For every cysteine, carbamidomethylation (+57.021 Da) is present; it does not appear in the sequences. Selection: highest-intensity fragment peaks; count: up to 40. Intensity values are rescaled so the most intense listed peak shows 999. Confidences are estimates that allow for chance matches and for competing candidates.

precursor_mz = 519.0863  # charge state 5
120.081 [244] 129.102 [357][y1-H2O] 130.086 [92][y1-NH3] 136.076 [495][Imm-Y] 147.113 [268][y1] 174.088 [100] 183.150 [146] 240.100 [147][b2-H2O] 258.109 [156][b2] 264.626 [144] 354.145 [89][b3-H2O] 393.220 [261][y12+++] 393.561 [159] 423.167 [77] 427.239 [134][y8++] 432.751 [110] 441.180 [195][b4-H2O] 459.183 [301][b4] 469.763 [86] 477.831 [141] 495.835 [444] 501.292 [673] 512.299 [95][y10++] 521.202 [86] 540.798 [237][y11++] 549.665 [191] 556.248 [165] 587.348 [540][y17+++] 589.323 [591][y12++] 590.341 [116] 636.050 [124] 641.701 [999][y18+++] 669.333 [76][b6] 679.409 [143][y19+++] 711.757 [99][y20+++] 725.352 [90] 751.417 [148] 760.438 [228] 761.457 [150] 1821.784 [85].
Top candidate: EQNSPIYISRIIPGGIADRHGGLK (moderate); or EQNSPIYISRIIPGGVAERHGGLK (very low)
More than one sequence is compatible with the scan.

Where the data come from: Sample: Homo sapiens. Protease used: trypsin. The data were collected using HCD fragmentation.